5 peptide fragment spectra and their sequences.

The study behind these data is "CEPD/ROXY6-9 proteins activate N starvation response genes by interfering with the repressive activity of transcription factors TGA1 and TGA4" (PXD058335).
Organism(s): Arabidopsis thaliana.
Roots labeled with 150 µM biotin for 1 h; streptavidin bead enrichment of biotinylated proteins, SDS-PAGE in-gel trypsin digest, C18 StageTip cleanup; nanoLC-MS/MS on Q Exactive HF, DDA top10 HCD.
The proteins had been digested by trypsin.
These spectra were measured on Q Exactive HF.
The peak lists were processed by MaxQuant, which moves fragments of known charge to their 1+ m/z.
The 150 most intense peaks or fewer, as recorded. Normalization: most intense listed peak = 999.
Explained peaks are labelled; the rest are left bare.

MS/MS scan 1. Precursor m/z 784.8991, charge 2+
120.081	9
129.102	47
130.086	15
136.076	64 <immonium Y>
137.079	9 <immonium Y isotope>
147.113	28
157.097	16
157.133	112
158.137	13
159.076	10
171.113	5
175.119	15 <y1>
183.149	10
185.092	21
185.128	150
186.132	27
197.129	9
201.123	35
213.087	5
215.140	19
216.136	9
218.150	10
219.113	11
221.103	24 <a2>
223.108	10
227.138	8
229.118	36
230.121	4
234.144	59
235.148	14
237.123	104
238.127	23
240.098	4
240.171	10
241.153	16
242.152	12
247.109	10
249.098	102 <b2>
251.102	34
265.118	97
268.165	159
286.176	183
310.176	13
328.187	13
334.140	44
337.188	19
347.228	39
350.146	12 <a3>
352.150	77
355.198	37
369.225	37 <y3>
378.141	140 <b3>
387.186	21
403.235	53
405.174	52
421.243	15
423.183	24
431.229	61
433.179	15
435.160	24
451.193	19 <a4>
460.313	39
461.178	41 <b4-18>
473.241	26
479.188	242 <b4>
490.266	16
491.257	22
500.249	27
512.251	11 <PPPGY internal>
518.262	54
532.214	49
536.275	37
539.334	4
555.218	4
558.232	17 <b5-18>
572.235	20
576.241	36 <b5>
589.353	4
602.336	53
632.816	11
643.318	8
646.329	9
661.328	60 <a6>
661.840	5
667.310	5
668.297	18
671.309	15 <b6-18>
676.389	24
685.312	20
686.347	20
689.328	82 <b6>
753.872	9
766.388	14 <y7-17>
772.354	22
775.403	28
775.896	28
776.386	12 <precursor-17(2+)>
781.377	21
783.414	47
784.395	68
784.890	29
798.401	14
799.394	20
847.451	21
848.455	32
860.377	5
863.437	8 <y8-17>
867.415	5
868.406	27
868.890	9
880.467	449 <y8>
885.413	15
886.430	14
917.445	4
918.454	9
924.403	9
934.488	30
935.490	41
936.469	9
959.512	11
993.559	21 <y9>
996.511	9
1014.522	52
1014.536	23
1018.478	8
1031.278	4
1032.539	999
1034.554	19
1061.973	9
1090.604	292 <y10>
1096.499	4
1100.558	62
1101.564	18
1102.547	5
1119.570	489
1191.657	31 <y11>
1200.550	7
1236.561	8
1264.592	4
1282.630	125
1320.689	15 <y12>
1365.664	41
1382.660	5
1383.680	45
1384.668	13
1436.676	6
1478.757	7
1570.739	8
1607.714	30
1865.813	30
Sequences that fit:
- [-17.0265]-QHETPLPPPGYPPR, very high
PTMs: cyclisation to pyroglutamate on the N-terminus; Calculated monoisotopic mass: 1567.7783 Da; Error: +3.4 ppm; Matched intensity: 27%; Bond coverage: 7 of 13

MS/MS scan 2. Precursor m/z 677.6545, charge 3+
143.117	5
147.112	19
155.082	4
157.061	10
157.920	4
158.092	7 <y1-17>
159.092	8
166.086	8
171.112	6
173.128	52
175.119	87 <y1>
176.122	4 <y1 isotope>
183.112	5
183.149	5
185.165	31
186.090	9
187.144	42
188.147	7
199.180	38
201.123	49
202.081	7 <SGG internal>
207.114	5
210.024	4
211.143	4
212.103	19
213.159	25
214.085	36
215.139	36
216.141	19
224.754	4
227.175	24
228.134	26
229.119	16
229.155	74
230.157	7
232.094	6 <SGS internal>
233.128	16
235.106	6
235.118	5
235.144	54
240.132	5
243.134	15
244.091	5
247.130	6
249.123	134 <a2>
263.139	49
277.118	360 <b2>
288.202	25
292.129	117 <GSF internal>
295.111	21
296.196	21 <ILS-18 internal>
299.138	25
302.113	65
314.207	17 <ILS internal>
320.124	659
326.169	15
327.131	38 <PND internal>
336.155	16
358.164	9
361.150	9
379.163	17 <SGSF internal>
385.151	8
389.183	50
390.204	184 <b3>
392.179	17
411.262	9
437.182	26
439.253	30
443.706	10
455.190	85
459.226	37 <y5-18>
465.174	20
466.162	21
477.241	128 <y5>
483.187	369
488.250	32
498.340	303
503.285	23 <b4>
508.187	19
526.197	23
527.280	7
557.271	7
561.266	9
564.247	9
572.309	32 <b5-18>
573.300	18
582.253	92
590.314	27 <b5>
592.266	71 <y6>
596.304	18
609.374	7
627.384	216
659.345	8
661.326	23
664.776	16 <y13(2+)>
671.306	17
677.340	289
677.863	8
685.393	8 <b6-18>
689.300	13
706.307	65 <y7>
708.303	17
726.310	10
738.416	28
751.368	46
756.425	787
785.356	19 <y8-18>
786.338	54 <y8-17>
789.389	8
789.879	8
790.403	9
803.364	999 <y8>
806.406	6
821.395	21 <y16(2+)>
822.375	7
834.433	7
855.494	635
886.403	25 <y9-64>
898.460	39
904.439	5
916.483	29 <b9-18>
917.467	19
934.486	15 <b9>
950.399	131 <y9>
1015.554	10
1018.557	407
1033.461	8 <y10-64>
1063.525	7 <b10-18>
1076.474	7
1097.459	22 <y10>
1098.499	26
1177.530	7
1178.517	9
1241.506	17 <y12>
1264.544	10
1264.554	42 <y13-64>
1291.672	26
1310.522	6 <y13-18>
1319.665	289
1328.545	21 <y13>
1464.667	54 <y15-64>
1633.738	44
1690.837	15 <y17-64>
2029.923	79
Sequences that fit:
- FEILSLSGSFM[+15.9949]PNDSGGTR, very high
PTMs: oxidation on M11; Calculated monoisotopic mass: 2029.9415 Da; Error: +0.1 ppm; Matched intensity: 33%; Bond coverage: 13 of 18

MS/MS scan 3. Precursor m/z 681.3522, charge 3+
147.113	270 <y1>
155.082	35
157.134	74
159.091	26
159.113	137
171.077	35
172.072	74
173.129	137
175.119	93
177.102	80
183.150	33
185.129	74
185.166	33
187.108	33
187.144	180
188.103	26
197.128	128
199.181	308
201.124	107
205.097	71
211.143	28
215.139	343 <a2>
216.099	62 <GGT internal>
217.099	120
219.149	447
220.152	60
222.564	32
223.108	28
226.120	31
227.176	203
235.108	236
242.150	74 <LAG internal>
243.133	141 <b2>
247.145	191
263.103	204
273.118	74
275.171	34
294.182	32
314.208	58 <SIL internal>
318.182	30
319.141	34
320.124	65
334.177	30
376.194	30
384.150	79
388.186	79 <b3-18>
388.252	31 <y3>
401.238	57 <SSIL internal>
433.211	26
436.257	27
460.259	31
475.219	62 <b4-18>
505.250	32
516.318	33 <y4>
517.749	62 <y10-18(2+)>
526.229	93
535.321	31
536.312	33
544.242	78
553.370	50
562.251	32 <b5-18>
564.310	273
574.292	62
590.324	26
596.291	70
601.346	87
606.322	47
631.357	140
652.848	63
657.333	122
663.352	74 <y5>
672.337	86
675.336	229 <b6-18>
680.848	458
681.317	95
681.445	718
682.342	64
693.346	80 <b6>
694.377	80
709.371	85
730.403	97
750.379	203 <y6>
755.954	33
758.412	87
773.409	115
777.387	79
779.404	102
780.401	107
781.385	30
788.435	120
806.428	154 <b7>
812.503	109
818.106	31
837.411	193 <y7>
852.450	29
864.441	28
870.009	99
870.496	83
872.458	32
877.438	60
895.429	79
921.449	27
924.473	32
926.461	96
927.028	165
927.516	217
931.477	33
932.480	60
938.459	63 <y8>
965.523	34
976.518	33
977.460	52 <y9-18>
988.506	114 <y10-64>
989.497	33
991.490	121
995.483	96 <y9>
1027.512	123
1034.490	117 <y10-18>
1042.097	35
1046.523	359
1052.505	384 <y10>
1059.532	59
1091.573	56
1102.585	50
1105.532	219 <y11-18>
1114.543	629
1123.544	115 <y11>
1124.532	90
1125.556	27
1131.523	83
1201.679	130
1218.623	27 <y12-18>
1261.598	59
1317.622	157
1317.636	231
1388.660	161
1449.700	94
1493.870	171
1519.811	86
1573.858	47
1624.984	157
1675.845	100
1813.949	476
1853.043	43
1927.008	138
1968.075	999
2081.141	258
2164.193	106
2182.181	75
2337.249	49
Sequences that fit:
- ELYSSILLAGGTSSM[+15.9949]QQLK, very high
PTMs: oxidation on M15; Calculated monoisotopic mass: 2041.0402 Da; Error: -2.6 ppm; Matched intensity: 20%; Bond coverage: 13 of 18

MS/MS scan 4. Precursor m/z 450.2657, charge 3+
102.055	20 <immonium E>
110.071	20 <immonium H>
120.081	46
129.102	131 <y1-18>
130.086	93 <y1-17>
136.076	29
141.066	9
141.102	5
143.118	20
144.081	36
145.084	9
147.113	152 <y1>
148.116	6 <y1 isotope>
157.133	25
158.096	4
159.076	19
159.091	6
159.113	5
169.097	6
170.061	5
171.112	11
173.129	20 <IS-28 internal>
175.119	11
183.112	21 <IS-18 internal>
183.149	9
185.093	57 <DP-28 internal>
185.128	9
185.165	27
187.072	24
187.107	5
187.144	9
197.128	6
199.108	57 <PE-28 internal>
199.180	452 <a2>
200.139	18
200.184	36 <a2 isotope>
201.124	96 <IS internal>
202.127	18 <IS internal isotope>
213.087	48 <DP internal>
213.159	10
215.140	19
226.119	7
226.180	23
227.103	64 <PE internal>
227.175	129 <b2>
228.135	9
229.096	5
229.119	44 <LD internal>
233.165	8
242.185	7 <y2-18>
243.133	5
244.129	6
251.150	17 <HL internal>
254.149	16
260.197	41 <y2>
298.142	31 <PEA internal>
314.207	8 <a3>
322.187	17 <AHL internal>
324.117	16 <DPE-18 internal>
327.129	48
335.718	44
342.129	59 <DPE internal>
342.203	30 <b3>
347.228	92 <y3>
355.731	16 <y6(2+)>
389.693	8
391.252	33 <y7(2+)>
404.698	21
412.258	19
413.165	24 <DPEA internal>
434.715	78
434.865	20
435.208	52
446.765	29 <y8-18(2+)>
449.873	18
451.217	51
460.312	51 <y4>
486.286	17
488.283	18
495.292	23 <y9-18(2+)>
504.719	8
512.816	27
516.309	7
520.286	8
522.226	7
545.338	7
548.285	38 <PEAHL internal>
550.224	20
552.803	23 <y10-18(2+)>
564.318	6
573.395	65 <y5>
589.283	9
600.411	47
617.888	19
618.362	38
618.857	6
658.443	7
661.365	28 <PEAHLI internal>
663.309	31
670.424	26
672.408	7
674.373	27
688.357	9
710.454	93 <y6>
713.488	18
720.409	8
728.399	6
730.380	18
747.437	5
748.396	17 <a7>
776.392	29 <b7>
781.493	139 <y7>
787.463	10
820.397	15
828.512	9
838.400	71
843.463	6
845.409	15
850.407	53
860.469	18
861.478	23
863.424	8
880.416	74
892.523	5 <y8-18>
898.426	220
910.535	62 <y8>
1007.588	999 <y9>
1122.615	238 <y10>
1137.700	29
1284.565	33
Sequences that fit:
- LLDPEAHLISLK, very high
PTMs: none; Calculated monoisotopic mass: 1347.7762 Da; Error: -0.7 ppm; Matched intensity: 67%; Bond coverage: 10 of 11

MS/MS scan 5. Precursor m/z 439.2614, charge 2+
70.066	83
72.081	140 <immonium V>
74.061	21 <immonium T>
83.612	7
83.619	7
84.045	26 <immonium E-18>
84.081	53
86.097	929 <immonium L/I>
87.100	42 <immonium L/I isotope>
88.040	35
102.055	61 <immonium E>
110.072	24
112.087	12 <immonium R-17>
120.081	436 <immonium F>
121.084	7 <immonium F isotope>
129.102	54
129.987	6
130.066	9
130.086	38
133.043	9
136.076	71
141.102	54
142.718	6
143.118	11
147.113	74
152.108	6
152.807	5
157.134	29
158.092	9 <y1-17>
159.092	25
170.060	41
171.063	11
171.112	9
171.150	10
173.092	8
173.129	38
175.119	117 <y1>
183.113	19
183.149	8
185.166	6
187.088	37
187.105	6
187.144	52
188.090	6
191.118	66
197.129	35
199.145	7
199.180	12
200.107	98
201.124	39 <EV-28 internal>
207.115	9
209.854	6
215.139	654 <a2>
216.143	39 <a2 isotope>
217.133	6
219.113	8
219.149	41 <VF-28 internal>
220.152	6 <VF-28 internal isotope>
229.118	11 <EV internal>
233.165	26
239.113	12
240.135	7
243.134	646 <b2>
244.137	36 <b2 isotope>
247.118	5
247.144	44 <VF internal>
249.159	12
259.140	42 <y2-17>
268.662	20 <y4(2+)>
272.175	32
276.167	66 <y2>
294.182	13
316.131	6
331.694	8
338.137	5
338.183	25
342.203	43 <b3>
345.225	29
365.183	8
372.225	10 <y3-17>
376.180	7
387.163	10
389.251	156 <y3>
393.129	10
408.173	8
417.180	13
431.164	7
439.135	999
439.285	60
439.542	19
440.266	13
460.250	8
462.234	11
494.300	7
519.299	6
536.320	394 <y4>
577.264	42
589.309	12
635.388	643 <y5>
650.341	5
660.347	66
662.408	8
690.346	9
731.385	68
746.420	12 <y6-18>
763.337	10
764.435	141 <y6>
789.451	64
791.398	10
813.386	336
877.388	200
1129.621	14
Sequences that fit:
- LEVFLTR, very high
PTMs: none; Calculated monoisotopic mass: 876.5069 Da; Error: +1.5 ppm; Matched intensity: 59%; Bond coverage: 6 of 6